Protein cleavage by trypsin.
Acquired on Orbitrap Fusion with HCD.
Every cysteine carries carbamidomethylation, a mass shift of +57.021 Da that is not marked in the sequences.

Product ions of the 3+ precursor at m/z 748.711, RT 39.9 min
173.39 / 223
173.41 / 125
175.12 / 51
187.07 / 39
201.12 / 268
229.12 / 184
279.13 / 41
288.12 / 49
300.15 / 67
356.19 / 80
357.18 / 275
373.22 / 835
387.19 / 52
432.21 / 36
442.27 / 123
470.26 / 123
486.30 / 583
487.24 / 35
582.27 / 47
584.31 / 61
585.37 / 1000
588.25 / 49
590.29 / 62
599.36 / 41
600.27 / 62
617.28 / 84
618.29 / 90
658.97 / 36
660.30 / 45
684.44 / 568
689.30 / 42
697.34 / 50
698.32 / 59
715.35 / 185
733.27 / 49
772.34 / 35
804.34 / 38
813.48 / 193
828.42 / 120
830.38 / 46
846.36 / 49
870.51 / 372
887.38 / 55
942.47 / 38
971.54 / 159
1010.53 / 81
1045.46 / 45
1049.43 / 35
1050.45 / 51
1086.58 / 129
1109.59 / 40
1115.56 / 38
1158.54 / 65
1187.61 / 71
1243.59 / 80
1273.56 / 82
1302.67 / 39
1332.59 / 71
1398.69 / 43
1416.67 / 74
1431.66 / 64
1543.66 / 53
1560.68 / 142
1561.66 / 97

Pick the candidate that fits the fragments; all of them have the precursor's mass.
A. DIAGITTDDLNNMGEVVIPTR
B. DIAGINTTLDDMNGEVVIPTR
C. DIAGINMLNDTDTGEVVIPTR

Final answer: C, DIAGINMLNDTDTGEVVIPTR.

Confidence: 99%
Assigned peaks:
175.12,y1
187.07,internal GE
201.12,a2
229.12,b2
288.12,internal TGE
300.15,b3
356.19,y3-NH3
357.18,b4
373.22,y3
387.19,internal TGEV
442.27,a5
470.26,b5
486.30,y4
584.31,b6
585.37,y5
684.44,y6
697.34,b7-H2O
698.32,b7-NH3
715.35,b7
813.48,y7
828.42,b8
870.51,y8
942.47,b9
971.54,y9
1086.58,y10
1158.54,b11
1187.61,y11
1273.56,b12
1302.67,y12
1398.69,y13-H2O
1416.67,y13
1431.66,b14
1543.66,b15-NH3
1560.68,b15